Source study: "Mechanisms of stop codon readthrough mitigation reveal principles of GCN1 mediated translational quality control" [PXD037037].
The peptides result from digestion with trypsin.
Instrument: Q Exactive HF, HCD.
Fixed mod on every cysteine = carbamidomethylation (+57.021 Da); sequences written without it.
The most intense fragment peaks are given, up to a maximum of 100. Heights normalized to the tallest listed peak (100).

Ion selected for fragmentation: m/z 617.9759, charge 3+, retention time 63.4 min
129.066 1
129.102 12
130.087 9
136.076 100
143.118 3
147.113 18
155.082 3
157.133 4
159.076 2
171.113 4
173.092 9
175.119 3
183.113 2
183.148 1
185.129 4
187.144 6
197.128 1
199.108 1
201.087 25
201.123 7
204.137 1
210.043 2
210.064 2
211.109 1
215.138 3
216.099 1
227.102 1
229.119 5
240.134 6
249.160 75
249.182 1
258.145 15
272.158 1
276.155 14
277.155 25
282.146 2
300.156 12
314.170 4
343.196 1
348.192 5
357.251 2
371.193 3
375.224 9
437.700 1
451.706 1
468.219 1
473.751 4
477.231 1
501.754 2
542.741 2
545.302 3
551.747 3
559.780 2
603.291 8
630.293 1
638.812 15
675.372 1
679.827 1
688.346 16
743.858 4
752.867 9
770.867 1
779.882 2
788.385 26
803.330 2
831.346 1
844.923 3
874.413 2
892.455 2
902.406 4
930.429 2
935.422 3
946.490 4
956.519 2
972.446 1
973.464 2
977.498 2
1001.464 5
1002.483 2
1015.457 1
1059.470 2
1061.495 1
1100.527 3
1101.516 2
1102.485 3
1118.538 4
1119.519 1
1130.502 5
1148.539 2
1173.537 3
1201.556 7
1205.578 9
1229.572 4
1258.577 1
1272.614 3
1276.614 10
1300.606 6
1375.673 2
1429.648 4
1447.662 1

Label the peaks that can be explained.
147.113 -> y1 +K; 276.155 -> y2 +E; 375.224 -> y3 +V; 675.372 -> y6 +NSV; 946.490 -> y8 +DR; 473.751 -> y8^2; 1118.538 -> y10 +GD; 559.780 -> y10^2; 1205.578 -> y11 +S; 603.291 -> y11^2; 1276.614 -> y12 +A; 638.812 -> y12^2; 1375.673 -> y13 +V; 688.346 -> y13^2; 752.867 -> y14^2 +E; 788.385 -> y15^2 +A; 844.923 -> y16^2 +L; 277.155 -> b2 +YL; 348.192 -> b3 +A; 477.231 -> b4 +E; 129.102 -> y1-H2O; 130.087 -> y1-NH3; 258.145 -> y2-H2O; 272.158 -> y5-H2O^2; 1100.527 -> y10-H2O; 1101.516 -> y10-NH3; 630.293 -> y12-NH3^2; 679.827 -> y13-NH3^2; 743.858 -> y14-H2O^2; 779.882 -> b15-H2O^2; 249.160 -> a2; 143.118 -> internal VA-CO; 157.133 -> internal LA-CO; 159.076 -> internal AS; 171.113 -> internal VA; 173.092 -> internal AE-CO; 185.129 -> internal LA; 201.087 -> internal AE; 201.123 -> internal EV-CO; 211.109 -> internal EV-H2O; 216.099 -> internal ASG; 229.119 -> internal EV; 282.146 -> internal AEV-H2O; 300.156 -> internal AEV; 314.170 -> internal LAE; 371.193 -> internal AEVA; 136.076 -> imm Y

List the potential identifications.
YLAEVASGDDRNSVVEK
Confidence: secure, 99%

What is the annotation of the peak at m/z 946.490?
m/z 946.490 corresponds to y8, i.e. the last 8 residues (DRNSVVEK), charge 1+.

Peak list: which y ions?
y1, y2, y3, y6, y8, y10, y11, y12, y13, y14, y15 and y16.